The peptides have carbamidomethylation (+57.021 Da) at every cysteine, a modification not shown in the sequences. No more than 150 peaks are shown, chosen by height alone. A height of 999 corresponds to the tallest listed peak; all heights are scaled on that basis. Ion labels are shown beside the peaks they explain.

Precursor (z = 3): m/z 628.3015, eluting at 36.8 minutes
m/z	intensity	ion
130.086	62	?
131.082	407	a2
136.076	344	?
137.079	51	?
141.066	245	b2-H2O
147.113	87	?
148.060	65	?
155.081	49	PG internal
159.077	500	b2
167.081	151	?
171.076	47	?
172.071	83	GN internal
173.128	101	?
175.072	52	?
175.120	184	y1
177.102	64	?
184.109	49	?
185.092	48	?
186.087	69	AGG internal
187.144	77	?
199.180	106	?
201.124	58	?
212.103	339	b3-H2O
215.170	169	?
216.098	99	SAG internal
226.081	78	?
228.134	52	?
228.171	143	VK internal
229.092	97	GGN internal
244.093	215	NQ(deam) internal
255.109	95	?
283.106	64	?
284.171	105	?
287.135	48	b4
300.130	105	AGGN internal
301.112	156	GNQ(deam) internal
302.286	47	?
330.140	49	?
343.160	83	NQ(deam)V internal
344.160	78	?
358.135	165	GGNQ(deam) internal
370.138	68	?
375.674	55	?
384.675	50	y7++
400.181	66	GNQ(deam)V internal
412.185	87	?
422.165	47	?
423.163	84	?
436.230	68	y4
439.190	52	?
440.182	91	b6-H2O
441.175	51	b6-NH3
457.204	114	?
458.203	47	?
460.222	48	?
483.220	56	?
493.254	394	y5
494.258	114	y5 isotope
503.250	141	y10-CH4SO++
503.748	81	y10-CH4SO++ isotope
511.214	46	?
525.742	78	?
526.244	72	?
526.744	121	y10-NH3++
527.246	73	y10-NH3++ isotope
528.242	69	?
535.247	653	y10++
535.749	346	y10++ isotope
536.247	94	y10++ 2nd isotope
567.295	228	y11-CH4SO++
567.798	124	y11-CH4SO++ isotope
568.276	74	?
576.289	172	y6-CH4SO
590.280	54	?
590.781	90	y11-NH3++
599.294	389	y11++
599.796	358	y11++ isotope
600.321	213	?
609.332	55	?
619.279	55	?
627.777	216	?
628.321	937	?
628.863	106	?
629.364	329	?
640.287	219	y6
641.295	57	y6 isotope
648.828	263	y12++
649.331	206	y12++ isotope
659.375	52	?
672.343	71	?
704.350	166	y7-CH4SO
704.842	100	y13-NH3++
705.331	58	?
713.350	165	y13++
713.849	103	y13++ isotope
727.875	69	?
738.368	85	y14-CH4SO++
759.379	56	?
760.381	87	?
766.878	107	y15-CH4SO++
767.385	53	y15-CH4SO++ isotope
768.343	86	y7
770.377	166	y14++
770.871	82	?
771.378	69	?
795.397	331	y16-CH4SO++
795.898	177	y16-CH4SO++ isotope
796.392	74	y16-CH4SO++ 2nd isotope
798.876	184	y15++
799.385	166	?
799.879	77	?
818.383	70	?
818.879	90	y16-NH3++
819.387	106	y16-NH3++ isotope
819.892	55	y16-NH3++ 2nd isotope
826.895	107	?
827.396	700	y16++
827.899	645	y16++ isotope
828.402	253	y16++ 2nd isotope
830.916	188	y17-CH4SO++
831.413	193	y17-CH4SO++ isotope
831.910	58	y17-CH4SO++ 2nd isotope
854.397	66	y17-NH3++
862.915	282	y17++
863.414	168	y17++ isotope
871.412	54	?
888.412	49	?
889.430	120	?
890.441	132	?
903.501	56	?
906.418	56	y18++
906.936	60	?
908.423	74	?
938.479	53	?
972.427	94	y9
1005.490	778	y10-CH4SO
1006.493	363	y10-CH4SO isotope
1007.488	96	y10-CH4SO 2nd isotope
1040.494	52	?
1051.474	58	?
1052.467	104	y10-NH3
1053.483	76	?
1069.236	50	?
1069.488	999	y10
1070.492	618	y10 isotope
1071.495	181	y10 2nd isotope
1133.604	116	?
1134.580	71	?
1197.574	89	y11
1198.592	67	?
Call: ASAGGNQ(deam)VKPGFQM(ox)GGGFR - 0.85; ASAGGN(deam)QVKPGFQM(ox)GGGFR - 0.10
These differ only in where the modification sits.
Elemental formula: C80H123N25O26S | Calculated monoisotopic mass: 1881.8792 Da | Error: +1.9 ppm | Explained intensity: 68% | Source protein: Manganese stabilising protein (PsbO, D8LG03) | Measured neutral mass: 1881.883 Da | Order taken from the database: G11-F12, G16-F18

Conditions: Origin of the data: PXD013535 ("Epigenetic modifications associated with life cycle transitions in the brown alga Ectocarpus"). Taxon: Ectocarpus siliculosus. The sample: strain: Ec32; material: histones from isolated nuclei; extract: acid-extracted histones, SDS-PAGE gel band, protease digest. Cleavage enzyme: trypsin. Acquired on Q Exactive HF-X with HCD.